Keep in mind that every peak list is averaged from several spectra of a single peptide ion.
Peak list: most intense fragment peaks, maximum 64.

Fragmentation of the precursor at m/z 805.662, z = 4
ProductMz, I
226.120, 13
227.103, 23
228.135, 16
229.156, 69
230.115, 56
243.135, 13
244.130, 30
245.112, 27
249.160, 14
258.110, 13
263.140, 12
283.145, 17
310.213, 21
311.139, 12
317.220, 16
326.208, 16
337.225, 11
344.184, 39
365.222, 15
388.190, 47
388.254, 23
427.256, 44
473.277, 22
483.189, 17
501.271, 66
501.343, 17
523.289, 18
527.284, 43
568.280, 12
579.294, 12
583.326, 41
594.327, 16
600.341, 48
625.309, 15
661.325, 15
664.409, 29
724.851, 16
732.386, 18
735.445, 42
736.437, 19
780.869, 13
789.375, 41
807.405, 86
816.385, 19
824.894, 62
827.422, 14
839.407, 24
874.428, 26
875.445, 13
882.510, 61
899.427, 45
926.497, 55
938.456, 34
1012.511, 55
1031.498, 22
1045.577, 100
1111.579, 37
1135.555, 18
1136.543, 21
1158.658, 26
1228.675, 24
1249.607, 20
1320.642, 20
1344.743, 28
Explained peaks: 317.220 -> y3, 388.254 -> y4, 501.343 -> y5, 664.409 -> y6, 735.445 -> y7, 882.510 -> y8, 1045.577 -> y9, 523.289 -> y9++, 1158.658 -> y10, 1344.743 -> y11, 483.189 -> b4, 839.407 -> b7, 1135.555 -> b10, 568.280 -> b10++, 1249.607 -> b11, 625.309 -> b11++, 1320.642 -> b12, 724.851 -> b13++, 789.375 -> b14++, 824.894 -> b15++, 874.428 -> b16++, 938.456 -> b17++, 1031.498 -> b18++, 229.156 -> y2-NH3, 780.869 -> b14-NH3++, 816.385 -> b15-NH3++, 228.135 -> int(VQ), 230.115 -> int(QE-CO), 258.110 -> int(QE), 283.145 -> int(YF-CO), 311.139 -> int(YF), 736.437 -> y7 13C, 1136.543 -> b10 13C
Possible identities:
1. YGFDISRPAQNAQEAVQWLYFAYLAAVK - 0.80
2. YGFDISRPAQNAQEAVQWIYFAYLAAVK - 0.15

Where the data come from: The sample was taken from Escherichia coli. The fragments were produced by HCD.